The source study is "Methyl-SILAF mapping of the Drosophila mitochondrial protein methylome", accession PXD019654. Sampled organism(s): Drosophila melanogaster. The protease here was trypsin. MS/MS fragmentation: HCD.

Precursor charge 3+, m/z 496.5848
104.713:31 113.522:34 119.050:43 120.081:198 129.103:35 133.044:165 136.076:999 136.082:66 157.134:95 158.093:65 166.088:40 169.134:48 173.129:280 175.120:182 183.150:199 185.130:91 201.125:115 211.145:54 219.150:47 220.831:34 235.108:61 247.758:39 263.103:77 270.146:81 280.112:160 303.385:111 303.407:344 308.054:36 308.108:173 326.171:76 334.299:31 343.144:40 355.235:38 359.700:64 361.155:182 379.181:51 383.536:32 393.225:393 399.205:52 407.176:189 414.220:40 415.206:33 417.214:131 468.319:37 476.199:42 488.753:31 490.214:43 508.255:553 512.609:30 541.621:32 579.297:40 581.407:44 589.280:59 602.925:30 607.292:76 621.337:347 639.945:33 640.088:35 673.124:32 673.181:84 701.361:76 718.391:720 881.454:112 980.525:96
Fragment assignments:
y1	175.120
y3	393.225
y4	508.255
y5	621.337
y6	718.391
y6(2+)	359.700
y7	881.454
y8	980.525
b2	201.125
b3	361.155
b5	607.292
y1-17	158.093
y6-17	701.361
b3-18	343.144
b4-18	490.214
b5-18	589.280
a2	173.129
a5	579.297
internal PL-28	183.150
internal PL	211.145
internal DF-28	235.108
internal DF	263.103
internal C(cam)F-28	280.112
internal C(cam)F	308.108
internal PLD	326.171
internal C(cam)FV	407.176
imm F	120.081
imm C(cam)	133.044
imm Y	136.076
Proposed peptide: SLC(cam)FVYPLDFAR
Match probability: 99%
Could also be: n/a
Mods: carbamidomethylation on C3 | Elemental formula: C70H102N16O18S | Calculated mass: 1486.7279 Da | Precursor mass error: +3.2 ppm | Matched intensity: 74% | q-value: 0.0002 | Neutral mass: 1486.733 Da